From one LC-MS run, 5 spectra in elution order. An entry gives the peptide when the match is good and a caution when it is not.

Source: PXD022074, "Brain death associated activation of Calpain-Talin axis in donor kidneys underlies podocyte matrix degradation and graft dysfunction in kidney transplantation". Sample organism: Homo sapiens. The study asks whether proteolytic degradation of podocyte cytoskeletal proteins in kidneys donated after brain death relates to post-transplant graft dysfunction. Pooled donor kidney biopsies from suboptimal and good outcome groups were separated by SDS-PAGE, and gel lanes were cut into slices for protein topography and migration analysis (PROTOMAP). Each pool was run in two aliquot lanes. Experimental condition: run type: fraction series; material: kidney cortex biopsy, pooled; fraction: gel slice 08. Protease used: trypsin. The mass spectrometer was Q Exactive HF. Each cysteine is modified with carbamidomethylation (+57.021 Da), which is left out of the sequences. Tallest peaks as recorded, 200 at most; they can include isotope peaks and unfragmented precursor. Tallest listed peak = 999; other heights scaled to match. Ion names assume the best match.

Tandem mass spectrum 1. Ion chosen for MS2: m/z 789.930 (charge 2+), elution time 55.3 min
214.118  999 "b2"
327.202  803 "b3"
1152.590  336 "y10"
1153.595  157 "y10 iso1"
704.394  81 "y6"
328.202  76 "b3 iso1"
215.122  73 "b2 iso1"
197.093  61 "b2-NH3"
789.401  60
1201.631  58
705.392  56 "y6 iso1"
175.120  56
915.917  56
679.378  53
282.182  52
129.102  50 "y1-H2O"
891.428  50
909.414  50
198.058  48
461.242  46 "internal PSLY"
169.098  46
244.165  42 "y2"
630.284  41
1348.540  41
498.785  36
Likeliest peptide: VNLVPSYTPSLYPK with an M+1 precursor [fairly confident, 90%]
Monoisotopic mass: 1576.8501 Da | Matched intensity: 81% | Cleavages seen: 5 of 13 | Measured neutral mass: 1577.845 Da (M+1 peak)

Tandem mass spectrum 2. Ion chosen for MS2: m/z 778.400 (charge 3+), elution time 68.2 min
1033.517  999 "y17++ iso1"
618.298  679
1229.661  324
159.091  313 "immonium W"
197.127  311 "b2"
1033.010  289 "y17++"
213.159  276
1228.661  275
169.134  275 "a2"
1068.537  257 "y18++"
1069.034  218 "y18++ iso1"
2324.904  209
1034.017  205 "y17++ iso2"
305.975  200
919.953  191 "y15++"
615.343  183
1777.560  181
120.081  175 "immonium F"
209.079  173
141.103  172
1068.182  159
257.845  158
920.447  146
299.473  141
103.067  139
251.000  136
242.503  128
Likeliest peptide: VPAPEAFRDPIWSTWALYGR with an M+1 precursor [tentative, 60%]
Measured neutral mass: 2332.178 Da (M+1 peak)

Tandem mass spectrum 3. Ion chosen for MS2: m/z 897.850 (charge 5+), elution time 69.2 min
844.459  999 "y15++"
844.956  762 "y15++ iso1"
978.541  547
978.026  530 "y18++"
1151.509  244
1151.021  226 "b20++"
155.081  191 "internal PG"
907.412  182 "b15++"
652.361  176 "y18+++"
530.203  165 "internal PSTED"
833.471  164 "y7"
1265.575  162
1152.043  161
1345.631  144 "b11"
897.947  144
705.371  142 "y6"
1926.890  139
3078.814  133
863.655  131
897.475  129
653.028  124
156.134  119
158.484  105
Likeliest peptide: FLELGKEEDFHPELESLDGDLDPGLPSTEDVILKTEQVTK with an M+2 precursor [tentative, 60%]
Measured neutral mass: 4484.214 Da (M+2 peak)

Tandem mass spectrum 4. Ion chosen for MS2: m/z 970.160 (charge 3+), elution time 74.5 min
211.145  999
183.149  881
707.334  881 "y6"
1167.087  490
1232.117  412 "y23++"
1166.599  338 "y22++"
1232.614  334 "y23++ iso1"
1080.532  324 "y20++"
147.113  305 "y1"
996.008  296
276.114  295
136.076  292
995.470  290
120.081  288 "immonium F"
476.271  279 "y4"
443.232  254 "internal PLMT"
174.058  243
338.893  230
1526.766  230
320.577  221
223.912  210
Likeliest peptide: FSPLMTAAVLGTRGEDVDQLVACIESK with an M+1 precursor [tentative, 60%]
Measured neutral mass: 2907.458 Da (M+1 peak)

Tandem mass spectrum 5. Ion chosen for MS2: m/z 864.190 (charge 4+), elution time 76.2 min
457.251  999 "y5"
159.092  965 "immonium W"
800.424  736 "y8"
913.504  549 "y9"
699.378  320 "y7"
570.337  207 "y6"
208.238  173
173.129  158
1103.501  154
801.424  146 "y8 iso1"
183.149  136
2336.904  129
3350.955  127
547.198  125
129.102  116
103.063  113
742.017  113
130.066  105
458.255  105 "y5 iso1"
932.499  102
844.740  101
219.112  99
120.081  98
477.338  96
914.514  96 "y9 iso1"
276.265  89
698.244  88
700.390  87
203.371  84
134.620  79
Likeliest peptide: QMDCNWELHKEVGTTPIVTWLLTEIPAGGR with an M+2 precursor [tentative, 55%]; alternatively QMDCN(deam)WELHKEVGTTPIVTWLLTEIPAGGR with an M+1 precursor [doubtful, 5%]
The 1 Da shift has two readings: isotope or deamidation.
Measured neutral mass: 3452.731 Da (M+2 peak)